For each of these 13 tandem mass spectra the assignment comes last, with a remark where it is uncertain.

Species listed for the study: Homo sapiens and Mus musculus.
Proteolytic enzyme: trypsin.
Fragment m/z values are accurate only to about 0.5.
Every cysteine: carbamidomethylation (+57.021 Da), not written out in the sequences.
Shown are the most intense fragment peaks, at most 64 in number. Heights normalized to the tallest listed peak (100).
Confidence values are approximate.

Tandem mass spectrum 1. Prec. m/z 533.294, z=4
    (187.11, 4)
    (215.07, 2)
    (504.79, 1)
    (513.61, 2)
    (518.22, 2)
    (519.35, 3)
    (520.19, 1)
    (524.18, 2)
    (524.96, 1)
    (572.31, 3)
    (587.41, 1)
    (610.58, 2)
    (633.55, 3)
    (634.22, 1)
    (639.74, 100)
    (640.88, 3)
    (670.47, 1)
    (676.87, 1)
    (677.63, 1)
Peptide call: M(ox)VQPDPPANLVVSAIPGRPR
Est. probability: 0.45
What each peak is: 639.74 -> y12++ or b12++

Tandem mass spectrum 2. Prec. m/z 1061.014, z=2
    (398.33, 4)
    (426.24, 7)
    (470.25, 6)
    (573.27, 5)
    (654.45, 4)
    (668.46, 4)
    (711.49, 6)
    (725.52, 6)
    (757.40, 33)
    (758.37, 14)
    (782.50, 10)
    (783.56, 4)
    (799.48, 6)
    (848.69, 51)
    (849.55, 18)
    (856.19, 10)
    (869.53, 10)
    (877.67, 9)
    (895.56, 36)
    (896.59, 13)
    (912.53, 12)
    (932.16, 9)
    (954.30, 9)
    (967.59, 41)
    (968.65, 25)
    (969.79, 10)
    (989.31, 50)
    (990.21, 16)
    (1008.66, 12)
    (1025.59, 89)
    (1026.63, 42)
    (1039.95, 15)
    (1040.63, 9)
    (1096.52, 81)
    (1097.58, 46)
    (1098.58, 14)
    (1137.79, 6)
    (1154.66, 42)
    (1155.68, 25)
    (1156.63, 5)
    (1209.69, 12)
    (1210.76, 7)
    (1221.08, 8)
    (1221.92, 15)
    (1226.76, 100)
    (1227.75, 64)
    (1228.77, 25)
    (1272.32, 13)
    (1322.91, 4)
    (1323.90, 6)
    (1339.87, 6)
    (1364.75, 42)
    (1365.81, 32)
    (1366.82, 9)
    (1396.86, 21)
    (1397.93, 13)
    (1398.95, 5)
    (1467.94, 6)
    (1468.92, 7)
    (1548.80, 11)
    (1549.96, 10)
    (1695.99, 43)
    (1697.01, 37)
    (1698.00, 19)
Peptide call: GEPGSDGIPGSAGEKGEPGLPGR
Est. probability: 0.90
Mods: none; Chemical formula: C88H141N27O34; Monoisotopic mass: 2120.0134 Da
What each peak is: 725.52 -> y7; 782.50 -> y8 or a9; 1025.59 -> b12; 1026.63 -> b12 13C; 1039.95 -> y10; 1096.52 -> y11; 1097.58 -> y11 13C; 1322.91 -> b15-NH3; 1339.87 -> b15; 1396.86 -> b16; 1397.93 -> b16 13C

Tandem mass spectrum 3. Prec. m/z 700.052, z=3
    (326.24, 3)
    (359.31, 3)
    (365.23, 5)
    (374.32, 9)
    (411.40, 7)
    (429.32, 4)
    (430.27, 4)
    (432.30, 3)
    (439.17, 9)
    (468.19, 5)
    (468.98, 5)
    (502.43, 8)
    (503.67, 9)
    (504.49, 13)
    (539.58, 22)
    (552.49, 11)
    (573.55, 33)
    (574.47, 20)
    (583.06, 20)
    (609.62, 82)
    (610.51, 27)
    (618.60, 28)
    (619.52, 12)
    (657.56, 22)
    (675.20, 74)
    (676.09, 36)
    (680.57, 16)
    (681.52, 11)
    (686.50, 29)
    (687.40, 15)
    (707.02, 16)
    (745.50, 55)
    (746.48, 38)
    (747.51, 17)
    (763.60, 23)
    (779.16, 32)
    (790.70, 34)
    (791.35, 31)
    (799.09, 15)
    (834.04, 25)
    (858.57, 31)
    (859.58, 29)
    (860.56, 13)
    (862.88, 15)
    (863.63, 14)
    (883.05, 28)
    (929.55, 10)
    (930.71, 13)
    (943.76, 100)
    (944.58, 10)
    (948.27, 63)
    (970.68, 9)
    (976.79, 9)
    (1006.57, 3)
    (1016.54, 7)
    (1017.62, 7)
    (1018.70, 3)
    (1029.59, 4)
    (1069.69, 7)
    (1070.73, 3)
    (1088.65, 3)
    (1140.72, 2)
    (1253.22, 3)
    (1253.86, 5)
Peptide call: EPPPETPDINQLPPSILLK
Est. probability: 0.45
What each peak is: 573.55 -> y5; 609.62 -> b11++ or y11-H2O++; 618.60 -> y11++; 657.56 -> b12-H2O++; 763.60 -> b14++; 976.79 -> b18++ or y18-NH3++

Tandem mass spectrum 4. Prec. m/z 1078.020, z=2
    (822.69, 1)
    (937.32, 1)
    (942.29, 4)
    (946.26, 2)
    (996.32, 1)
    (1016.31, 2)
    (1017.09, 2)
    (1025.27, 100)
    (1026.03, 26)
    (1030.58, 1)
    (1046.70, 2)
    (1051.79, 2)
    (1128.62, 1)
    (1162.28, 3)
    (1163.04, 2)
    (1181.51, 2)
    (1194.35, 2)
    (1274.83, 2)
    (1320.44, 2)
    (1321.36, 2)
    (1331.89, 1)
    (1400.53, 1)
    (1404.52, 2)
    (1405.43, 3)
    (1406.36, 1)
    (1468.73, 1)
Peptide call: SKGNGLQNPEPRGANM(ox)SEPR
Est. probability: 0.60
What each peak is: 1016.31 -> y9-NH3; 1025.27 -> b10

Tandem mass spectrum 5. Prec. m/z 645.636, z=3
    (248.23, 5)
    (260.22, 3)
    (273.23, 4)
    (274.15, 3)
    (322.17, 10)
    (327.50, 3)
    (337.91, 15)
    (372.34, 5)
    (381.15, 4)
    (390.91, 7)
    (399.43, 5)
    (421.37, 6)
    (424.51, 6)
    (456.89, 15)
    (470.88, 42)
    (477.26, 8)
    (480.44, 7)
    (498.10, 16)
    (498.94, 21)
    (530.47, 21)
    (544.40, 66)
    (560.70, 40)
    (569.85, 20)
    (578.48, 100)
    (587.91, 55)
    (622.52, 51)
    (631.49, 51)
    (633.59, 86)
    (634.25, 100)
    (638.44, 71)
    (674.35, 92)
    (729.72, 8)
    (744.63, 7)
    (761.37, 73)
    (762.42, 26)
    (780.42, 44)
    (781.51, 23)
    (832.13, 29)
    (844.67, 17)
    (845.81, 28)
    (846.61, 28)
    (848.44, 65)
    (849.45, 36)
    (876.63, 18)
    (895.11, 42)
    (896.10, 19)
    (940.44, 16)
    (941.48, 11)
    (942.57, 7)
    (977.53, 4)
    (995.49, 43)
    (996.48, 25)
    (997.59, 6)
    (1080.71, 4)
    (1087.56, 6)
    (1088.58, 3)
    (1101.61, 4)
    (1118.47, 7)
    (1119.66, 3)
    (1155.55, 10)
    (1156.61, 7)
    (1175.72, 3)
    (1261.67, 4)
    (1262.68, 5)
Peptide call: M(ox)AVDIQYSYSSMAPSLR
Est. probability: 0.35
What each peak is: 337.91 -> y6++ or b6++; 381.15 -> y7++; 544.40 -> b9++; 587.91 -> b10++; 622.52 -> b11-H2O++ or y11-H2O++; 631.49 -> y11++ or b11++; 674.35 -> y6 or b6; 761.37 -> y7; 762.42 -> y7 13C; 848.44 -> y8; 849.45 -> y8 13C; 1087.56 -> b9; 1088.58 -> b9 13C

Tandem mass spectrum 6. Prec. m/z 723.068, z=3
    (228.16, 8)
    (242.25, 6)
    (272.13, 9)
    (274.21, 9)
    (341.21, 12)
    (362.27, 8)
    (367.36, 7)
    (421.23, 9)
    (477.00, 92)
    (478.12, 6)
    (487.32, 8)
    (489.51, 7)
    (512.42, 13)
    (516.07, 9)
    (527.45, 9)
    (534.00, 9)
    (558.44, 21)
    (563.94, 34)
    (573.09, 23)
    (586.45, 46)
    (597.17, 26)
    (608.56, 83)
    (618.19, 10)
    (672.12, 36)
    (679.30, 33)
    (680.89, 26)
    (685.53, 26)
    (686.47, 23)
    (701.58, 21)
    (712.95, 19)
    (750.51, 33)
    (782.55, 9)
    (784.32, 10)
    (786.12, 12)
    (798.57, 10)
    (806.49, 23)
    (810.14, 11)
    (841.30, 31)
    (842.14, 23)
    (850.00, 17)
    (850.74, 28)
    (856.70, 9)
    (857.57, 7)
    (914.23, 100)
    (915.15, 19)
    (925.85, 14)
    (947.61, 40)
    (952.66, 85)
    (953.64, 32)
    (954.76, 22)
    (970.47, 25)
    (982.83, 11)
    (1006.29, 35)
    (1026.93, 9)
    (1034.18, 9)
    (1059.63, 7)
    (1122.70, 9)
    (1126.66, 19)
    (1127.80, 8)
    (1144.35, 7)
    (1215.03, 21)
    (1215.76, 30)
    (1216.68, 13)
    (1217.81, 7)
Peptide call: NKKLEEGGPVYSPPAQVVVR
Est. probability: 0.70
What each peak is: 274.21 -> y2; 477.00 -> y9++; 558.44 -> y10++; 750.51 -> y7-H2O; 782.55 -> b7-NH3; 856.70 -> b8; 947.61 -> b18++; 952.66 -> y9; 1215.76 -> b11; 1216.68 -> b11 13C

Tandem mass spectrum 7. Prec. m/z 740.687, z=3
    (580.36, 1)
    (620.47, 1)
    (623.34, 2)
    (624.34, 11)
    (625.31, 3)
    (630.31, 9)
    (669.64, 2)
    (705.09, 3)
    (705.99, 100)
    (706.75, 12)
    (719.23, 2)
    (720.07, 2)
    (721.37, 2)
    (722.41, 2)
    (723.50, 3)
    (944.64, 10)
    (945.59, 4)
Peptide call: DESSRM(ox)STSDVPPRSHIFR
Est. probability: 0.60
What each peak is: 624.34 -> y16-H2O+++; 630.31 -> y16+++; 705.99 -> y12++; 722.41 -> b6; 944.64 -> y16++

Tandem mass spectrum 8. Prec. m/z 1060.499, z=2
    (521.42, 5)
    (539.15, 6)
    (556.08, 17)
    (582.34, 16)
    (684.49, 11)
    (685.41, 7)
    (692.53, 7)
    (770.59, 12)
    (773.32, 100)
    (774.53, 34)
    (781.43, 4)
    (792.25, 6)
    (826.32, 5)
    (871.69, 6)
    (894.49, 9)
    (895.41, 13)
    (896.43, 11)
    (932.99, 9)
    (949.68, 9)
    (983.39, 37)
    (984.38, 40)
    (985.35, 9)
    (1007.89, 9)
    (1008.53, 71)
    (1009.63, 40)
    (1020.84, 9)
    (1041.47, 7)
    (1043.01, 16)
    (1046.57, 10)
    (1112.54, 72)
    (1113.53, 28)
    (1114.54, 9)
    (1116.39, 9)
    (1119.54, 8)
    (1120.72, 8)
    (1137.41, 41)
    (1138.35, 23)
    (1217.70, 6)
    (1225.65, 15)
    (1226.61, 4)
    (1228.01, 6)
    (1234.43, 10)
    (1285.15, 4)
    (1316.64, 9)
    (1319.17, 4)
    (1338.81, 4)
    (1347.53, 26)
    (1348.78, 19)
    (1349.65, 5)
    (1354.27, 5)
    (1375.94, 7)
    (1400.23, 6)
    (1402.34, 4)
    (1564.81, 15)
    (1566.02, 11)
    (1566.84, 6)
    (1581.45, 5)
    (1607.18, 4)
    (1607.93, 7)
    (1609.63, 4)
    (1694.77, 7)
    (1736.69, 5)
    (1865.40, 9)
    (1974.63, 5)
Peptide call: THIMKSADVENCQPSFQK
Est. probability: 0.60
What each peak is: 894.49 -> y7; 983.39 -> b9; 1008.53 -> y8; 1009.63 -> y8 13C; 1112.54 -> b10; 1113.53 -> b10 13C; 1119.54 -> y9-H2O; 1137.41 -> y9; 1138.35 -> y9 13C

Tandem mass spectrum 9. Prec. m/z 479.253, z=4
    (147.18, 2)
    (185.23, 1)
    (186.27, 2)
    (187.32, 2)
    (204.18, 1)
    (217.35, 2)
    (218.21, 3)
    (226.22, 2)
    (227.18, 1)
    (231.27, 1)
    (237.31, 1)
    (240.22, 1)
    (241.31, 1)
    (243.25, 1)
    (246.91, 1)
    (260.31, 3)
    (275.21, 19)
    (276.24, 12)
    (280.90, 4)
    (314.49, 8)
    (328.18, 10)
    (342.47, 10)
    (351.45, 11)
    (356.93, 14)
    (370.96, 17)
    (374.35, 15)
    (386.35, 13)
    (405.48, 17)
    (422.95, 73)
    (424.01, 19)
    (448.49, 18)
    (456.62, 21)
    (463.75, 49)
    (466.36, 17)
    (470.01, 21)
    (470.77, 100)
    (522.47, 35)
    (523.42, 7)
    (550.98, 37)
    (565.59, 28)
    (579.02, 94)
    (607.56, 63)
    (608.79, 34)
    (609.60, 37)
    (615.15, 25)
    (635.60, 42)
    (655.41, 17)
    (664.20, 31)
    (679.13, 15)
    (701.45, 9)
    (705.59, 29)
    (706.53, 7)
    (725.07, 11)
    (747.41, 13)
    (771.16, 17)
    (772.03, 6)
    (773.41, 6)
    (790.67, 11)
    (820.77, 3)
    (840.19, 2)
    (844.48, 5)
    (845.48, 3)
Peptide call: RCSVVRSHSSNSSPIIK
Est. probability: 0.90
Mods: only the fixed ones; Chemical formula: C78H136N28O26S; Monoisotopic mass: 1912.9901 Da
What each peak is: 260.31 -> y2; 422.95 -> y8++ or b7++; 579.02 -> y11++ or b10++; 635.60 -> b11++; 679.13 -> b12++; 790.67 -> y15-H2O++

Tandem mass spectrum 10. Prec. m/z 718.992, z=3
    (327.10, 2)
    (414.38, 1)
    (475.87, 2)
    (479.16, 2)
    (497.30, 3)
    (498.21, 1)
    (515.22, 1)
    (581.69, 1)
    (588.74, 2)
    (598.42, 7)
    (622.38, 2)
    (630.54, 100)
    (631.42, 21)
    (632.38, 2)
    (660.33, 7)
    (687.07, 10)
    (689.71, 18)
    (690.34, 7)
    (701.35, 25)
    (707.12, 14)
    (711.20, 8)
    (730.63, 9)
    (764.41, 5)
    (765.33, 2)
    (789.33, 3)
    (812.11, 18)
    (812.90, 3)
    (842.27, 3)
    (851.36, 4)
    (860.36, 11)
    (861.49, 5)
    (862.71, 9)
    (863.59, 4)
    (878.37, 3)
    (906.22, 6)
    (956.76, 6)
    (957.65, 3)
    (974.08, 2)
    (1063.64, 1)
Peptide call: M(ox)PNDDFCPGLTIKAM(ox)GAER
Est. probability: 0.90
Mods: oxidation on M1 and oxidation on M15; Chemical formula: C89H143N25O31S3; Monoisotopic mass: 2153.9544 Da
What each peak is: 630.54 -> y12++; 689.71 -> b12++; 701.35 -> y13-H2O++; 862.71 -> b15++; 878.37 -> b7-H2O

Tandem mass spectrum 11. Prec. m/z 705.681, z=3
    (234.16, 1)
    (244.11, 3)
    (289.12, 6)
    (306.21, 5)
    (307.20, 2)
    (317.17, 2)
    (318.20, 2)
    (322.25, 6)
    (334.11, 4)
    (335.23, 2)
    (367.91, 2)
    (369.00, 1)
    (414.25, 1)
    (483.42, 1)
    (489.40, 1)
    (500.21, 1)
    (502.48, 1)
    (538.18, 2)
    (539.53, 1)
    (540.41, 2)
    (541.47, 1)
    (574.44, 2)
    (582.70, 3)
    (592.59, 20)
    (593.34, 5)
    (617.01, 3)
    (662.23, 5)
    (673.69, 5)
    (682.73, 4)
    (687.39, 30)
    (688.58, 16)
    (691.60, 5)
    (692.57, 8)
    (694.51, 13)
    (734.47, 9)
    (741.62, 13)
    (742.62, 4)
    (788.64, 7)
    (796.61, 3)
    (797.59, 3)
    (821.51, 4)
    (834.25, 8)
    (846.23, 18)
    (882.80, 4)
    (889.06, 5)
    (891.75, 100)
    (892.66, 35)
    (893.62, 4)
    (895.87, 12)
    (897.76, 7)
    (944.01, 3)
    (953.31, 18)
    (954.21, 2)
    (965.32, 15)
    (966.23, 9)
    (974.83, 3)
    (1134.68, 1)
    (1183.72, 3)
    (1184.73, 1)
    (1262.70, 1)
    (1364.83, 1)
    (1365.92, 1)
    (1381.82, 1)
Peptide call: TMTDVADCLKVFMTGALNK
Est. probability: 0.90
Mods: only the fixed ones; Chemical formula: C90H151N23O29S3; Monoisotopic mass: 2114.0210 Da
What each peak is: 244.11 -> y2-NH3; 306.21 -> a3; 334.11 -> b3; 734.47 -> y7; 834.25 -> y15++; 891.75 -> y16++

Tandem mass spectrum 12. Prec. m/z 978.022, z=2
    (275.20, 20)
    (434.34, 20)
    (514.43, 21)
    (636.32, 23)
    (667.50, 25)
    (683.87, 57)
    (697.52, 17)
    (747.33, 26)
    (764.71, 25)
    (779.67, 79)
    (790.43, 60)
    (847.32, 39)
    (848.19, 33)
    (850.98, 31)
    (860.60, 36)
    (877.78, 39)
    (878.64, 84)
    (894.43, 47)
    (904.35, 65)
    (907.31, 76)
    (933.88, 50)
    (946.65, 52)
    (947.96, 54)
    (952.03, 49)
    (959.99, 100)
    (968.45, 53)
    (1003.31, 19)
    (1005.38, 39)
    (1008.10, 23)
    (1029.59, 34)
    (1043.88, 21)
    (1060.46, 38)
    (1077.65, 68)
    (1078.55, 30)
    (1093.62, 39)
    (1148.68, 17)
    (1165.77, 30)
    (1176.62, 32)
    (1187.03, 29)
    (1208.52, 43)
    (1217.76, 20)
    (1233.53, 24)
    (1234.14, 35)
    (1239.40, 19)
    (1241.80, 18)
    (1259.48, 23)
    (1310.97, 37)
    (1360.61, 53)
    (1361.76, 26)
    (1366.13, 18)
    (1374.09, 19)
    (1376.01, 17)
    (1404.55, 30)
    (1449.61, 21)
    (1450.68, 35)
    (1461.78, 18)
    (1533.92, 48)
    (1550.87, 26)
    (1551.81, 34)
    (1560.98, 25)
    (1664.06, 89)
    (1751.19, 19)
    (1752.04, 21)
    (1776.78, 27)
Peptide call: unknown

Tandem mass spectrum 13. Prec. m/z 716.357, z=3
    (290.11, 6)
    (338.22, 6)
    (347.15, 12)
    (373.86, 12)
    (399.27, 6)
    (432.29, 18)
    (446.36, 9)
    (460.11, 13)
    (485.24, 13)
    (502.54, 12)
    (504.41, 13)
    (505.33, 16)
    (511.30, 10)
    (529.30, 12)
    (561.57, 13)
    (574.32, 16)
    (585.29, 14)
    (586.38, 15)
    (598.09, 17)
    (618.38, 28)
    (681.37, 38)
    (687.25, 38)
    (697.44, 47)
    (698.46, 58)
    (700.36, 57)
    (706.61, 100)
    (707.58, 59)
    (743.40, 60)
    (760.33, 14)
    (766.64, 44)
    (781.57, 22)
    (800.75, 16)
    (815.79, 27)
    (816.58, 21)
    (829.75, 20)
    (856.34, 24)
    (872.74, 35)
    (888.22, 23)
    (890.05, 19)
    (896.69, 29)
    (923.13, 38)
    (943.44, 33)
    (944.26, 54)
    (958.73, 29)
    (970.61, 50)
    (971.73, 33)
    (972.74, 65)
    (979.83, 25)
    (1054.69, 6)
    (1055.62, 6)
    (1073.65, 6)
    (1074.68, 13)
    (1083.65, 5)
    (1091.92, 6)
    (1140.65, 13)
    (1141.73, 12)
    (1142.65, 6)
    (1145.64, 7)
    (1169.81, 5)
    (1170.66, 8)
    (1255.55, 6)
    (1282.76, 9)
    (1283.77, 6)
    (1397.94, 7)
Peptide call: MVM(ox)HARSGGNLEVMGLMLGK
Est. probability: 0.40
Close rivals: M(ox)VMHARSGGNLEVMGLMLGK (0.15)
What each peak is (best match): 529.30 -> b10++; 561.57 -> y5 or b16-H2O+++; 618.38 -> y6; 781.57 -> y15++; 943.44 -> b9; 972.74 -> b18++; 1073.65 -> y10-NH3; 1170.66 -> b11